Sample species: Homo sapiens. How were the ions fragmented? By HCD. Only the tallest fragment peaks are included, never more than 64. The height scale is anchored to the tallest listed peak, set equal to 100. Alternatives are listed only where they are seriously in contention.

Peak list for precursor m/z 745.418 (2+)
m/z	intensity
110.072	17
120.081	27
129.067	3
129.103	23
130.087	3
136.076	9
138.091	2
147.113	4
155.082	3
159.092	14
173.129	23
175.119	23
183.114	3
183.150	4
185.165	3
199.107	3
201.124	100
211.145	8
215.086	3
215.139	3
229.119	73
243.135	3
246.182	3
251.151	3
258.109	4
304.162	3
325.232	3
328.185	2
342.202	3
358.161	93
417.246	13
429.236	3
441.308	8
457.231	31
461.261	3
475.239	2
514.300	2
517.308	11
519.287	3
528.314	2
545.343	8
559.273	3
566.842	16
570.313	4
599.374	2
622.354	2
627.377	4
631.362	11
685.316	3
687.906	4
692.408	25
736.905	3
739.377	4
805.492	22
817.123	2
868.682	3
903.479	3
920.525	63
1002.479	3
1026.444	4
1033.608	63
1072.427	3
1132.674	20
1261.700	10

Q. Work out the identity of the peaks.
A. 175.12 [y1+] | 304.16 [y2+] | 417.25 [y3+] | 545.34 [y4+] | 692.41 [y5+] | 805.49 [y6+] | 920.53 [y7+] | 1033.61 [y8+] | 517.31 [y8++] | 1132.67 [y9+] | 566.84 [y9++] | 631.36 [y10++] | 687.91 [y11++] | 229.12 [b2+] | 358.16 [b3+] | 457.23 [b4+] | 570.31 [b5+] | 528.31 [y4-NH3+] | 622.35 [y10-H2O++] | 201.12 [a2+] | 429.24 [a4+] | 736.91 [p-NH3++] | 215.14 [internal LE-CO] | 243.14 [internal LE] | 328.19 [internal VID] | 342.20 [internal LEV] | 120.08 [imm F]

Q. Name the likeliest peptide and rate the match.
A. DLEVIDIFKIER (99%)

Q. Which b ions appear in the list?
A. b2, b3, b4 and b5.

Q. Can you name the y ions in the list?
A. y1, y2, y3, y4, y5, y6, y7, y8, y9, y10 and y11.

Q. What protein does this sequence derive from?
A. Poly [ADP-ribose] polymerase 1 (PARP1, P09874), residues 830 to 841.

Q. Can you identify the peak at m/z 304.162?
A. The signal at m/z 304.162 is annotated y2+: the last 2 residues (ER), charge 1+.